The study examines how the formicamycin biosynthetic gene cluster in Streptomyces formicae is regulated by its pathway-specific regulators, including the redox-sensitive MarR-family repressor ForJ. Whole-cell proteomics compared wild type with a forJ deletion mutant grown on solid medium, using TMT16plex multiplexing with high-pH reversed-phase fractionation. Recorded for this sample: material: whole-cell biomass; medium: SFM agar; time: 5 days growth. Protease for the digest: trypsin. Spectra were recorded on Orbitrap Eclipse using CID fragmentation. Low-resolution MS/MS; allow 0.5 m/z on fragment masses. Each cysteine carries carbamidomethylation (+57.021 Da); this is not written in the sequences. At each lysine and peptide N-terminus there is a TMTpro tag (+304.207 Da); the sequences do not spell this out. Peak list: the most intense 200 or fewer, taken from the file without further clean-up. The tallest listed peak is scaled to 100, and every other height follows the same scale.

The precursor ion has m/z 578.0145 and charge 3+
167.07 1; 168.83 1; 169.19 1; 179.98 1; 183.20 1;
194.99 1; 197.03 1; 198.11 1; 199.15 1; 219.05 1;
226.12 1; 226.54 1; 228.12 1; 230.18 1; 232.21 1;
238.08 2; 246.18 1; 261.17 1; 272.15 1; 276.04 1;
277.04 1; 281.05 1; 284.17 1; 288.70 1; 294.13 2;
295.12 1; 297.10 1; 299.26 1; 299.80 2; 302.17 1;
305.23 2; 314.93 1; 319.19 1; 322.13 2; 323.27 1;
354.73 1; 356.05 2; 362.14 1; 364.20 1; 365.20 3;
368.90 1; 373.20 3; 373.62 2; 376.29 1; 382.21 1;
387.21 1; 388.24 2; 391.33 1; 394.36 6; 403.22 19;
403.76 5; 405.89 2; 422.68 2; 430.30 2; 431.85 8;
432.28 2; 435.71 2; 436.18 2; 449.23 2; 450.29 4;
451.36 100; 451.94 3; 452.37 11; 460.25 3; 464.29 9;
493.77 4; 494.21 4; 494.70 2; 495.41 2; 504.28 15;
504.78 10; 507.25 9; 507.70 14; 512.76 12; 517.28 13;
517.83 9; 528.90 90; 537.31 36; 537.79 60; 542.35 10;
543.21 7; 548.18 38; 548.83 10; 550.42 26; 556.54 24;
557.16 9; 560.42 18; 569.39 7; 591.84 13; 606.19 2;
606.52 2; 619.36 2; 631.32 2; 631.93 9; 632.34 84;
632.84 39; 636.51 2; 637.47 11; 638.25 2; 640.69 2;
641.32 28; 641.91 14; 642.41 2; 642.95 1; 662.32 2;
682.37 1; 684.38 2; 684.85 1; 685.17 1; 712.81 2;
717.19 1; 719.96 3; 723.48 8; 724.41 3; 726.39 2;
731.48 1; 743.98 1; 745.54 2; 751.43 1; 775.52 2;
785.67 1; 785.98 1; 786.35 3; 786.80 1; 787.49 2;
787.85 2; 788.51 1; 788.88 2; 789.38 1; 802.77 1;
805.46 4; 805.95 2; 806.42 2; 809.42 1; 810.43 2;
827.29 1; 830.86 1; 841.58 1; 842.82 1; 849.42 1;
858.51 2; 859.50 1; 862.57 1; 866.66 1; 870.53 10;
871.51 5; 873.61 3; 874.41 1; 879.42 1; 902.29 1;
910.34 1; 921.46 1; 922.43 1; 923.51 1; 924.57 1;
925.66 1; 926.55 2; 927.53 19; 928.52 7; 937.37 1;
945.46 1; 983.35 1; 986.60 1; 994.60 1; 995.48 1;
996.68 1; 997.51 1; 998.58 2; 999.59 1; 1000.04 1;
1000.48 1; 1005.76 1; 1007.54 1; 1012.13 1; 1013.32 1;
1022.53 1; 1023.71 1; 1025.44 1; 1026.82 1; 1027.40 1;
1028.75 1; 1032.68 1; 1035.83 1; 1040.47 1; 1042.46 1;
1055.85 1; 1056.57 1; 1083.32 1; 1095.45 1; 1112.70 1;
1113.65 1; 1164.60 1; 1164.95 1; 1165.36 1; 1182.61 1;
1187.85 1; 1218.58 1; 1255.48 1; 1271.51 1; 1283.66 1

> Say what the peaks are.
451.36 -> y(1) | 632.34 -> b(10)-H2O++ | 632.84 -> y(10)++ | 548.18 -> b(8)++ | 641.32 -> b(10)++ | 550.42 -> y(2) | 927.53 -> b(6) | 403.22 -> y(5)++ | 504.28 -> b(7)-H2O++ or b(7)-NH3++ | 591.84 -> b(9)++ | 512.76 -> b(7)++ | 637.47 -> y(3) | 870.53 -> b(5) | 464.29 -> b(6)++ | 431.85 -> y(6)++ | 723.48 -> b(4) | 928.52 -> b(6) isotope | 394.36 -> y(5)-H2O++ | 871.51 -> b(5) isotope | 805.46 -> y(5) | 724.41 -> b(4) isotope | 435.71 -> b(5)++

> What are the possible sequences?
{"YLAAFGPASVK": "very high, 99%"}

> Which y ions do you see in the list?
y1, y2, y3, y5, y6 and y10.

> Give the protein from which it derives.
Winged helix DNA-binding domain-containing protein (KY5_6509, A0A291QJ19), residues 227 to 237.

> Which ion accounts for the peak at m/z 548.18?
m/z 548.18 is identified as b(8)++, representing the first 8 residues (YLAAFGPA), charge 2+.

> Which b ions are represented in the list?
b4, b5, b6, b7, b8, b9 and b10.